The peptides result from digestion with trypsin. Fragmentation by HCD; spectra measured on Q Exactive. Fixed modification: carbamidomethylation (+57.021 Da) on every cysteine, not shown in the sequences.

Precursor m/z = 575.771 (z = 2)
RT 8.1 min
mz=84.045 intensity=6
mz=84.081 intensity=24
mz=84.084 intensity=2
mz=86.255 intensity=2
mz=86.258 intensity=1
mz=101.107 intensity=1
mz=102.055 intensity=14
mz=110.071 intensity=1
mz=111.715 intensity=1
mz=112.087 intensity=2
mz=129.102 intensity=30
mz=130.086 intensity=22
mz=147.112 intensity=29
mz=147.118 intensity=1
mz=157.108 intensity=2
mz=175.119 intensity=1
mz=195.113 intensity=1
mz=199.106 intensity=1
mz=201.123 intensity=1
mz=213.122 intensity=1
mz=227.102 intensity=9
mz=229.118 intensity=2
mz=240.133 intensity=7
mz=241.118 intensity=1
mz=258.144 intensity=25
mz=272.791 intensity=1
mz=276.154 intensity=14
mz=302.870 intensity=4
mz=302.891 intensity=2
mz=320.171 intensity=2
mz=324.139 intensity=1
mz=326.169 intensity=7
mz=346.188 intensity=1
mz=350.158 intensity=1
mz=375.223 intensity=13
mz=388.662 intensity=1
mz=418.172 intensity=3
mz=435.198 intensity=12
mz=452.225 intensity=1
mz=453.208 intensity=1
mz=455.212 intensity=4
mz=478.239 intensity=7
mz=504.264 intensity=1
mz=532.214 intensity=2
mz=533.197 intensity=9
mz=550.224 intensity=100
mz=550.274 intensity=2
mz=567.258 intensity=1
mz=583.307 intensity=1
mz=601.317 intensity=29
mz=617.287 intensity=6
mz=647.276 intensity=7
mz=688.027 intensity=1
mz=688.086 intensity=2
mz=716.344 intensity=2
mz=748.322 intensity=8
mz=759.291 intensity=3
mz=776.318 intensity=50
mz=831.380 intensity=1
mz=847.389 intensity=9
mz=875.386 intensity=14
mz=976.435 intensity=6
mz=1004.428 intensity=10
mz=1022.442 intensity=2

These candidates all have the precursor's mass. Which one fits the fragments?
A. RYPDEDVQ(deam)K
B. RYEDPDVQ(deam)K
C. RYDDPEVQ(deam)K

The answer is RYDDPEVQ(deam)K, option C. Counting the matched b and y ions gives 9 for A, 9 for B and 15 for C.

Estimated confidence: confident, 99%
Fragment ions: y1 at 147.112; y2 at 276.154; y3 at 375.223; y4 at 504.264; y5 at 601.317; y6 at 716.344; b2 at 320.171; b3 at 435.198; b4 at 550.224; b5 at 647.276; b5 2+ at 324.139; b6 at 776.318; b6 2+ at 388.662; b7 at 875.386; b8 at 1004.428; y1-H2O at 129.102; y1-NH3 at 130.086; y2-H2O at 258.144; y5-H2O at 583.307; b3-NH3 at 418.172; b4-H2O at 532.214; b4-NH3 at 533.197; b6-NH3 at 759.291; a6 at 748.322; a7 at 847.389; a8 at 976.435; prec-NH3 2+ at 567.258; int(PE-CO) at 199.106; int(EV-CO) at 201.123; int(PE) at 227.102; int(EV) at 229.118; int(PEV) at 326.169; int(PEVQ(deam)) at 455.212; Imm-E-H2O at 84.045; Imm-K-NH3 at 84.081; Imm-K at 101.107; Imm-E at 102.055; Imm-R-NH3 at 112.087